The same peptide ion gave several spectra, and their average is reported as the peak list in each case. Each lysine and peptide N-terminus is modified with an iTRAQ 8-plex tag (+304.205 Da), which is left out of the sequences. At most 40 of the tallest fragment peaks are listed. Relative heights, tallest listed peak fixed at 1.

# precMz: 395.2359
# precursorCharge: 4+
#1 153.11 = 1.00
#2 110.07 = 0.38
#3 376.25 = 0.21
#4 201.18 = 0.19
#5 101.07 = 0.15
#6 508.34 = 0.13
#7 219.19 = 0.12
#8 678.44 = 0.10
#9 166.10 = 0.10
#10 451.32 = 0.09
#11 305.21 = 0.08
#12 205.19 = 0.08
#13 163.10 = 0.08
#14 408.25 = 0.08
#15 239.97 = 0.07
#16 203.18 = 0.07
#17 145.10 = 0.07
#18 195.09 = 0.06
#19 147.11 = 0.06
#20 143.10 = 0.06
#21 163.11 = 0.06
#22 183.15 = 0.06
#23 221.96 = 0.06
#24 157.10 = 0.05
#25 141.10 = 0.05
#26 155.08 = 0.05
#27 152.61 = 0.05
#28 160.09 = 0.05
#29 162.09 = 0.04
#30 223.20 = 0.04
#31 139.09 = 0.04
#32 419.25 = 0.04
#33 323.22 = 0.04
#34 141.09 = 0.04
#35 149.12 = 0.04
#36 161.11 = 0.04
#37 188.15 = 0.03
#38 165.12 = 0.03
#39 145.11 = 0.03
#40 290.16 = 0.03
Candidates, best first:
- AQASTHGIGK: 99%
Elemental formula: C54[13C]14H116N20[15N]2O20
Monoisotopic mass: 1576.9147 Da
Protein's organism: Escherichia coli
Labelled peaks: {"y1 +K": 451.32, "y2 +G": 508.34, "y4 +GI": 678.44, "y5(2+) +H": 408.25, "b1 +A": 376.25, "Q immonium": 101.07, "H immonium": 110.07, "cleaved tag": 305.21}

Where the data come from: The sample was prepared from Escherichia coli. Ion dissociation was performed by HCD.